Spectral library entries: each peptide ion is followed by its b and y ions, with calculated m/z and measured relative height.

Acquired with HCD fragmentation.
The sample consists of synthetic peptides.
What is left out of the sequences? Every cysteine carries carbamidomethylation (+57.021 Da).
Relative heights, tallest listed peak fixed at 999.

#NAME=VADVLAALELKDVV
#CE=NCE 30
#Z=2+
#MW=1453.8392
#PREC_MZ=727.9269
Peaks
[118.086] 120 <y1>
[171.113] 280 <b2>
[217.155] 120 <y2>
[286.140] 999 <b3>
[385.208] 420 <b4>
[460.277] 300 <y4>
[498.292] 310 <b5>
[569.329] 170 <b6>
[573.361] 170 <y5>
[619.853] 170 <b12²⁺>
[640.366] 180 <b7>
[702.403] 160 <y6>
[753.451] 90 <b8>
[815.487] 180 <y7>
[882.493] 130 <b9>
[886.524] 240 <y8>
[957.562] 340 <y9>
[995.577] 40 <b10>
[1070.646] 220 <y10>
[1169.714] 30 <y11>
[1238.699] 769 <b12>
[1284.741] 70 <y12>
[1337.767] 60 <b13>

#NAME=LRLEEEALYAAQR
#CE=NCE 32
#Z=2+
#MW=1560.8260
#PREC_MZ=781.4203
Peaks
[175.119] 999 <y1>
[792.436] 999 <y7>
[921.479] 500 <y8>
[954.525] 500 <b8>
[1050.521] 500 <y9>
[1292.648] 999 <y11>

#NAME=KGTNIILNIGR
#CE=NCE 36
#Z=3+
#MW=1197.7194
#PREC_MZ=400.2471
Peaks
[175.119] 410 <y1>
[186.124] 40 <b2>
[232.140] 260 <y2>
[287.171] 80 <b3>
[345.224] 230 <y3>
[401.214] 260 <b4>
[459.267] 579 <y4>
[514.298] 559 <b5>
[572.352] 999 <y5>
[627.382] 110 <b6>
[685.436] 110 <y6>

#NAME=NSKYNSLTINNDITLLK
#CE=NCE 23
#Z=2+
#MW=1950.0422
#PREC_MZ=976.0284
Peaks
[930.525] 999 <y8>
[1144.657] 999 <y10>
[1458.816] 500 <y13>
[1621.880] 999 <y14>

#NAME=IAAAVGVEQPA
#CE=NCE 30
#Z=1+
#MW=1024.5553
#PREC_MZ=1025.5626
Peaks
[185.128] 100 <b2>
[187.108] 440 <y2>
[256.166] 460 <b3>
[315.166] 70 <y3>
[327.203] 879 <b4>
[426.271] 400 <b5>
[483.293] 999 <b6>
[582.361] 519 <b7>
[711.404] 370 <b8>
[839.462] 260 <b9>

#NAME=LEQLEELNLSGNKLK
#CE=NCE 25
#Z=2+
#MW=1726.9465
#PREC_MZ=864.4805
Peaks
[147.113] 190 <y1>
[243.134] 280 <b2>
[260.197] 100 <y2>
[371.193] 639 <b3>
[484.277] 130 <b4>
[559.356] 130 <y5>
[613.319] 110 <b5>
[646.388] 380 <y6>
[679.388] 130 <y12²⁺>
[742.362] 160 <b6>
[743.417] 999 <y13²⁺>
[759.472] 130 <y7>
[807.938] 160 <y14²⁺>
[873.515] 430 <y8>
[969.489] 160 <b8>
[986.599] 320 <y9>
[1082.573] 160 <b9>
[1115.642] 480 <y10>
[1244.684] 460 <y11>
[1357.769] 340 <y12>
[1581.848] 140 <b14>

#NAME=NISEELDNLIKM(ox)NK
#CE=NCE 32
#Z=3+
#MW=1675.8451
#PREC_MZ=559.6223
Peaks
[147.113] 60 <y1>
[228.134] 230 <b2>
[261.156] 60 <y2>
[315.166] 40 <b3>
[325.189] 10 <y5²⁺>
[408.191] 160 <y3>
[438.752] 70 <y7²⁺>
[496.266] 60 <y8²⁺>
[536.286] 210 <y4>
[552.808] 150 <y9²⁺>
[617.329] 190 <y10²⁺>
[649.370] 160 <y5>
[681.850] 130 <y11²⁺>
[725.366] 999 <y12²⁺>
[762.454] 60 <y6>
[781.908] 20 <y13²⁺>
[801.362] 70 <b7>
[876.497] 130 <y7>
[991.524] 160 <y8>
[1104.608] 50 <y9>
[1233.651] 40 <y10>

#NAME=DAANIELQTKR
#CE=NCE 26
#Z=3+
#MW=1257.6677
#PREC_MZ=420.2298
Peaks
[175.119] 50 <y1>
[187.071] 370 <b2>
[258.108] 50 <b3>
[303.214] 20 <y2>
[323.206] 70 <y5²⁺>
[372.151] 20 <b4>
[387.727] 150 <y6²⁺>
[404.262] 60 <y3>
[444.269] 290 <y7²⁺>
[501.291] 470 <y8²⁺>
[532.320] 120 <y4>
[536.809] 999 <y9²⁺>
[542.785] 20 <b10²⁺>
[572.328] 40 <y10²⁺>
[645.404] 200 <y5>
[774.447] 310 <y6>
[887.531] 60 <y7>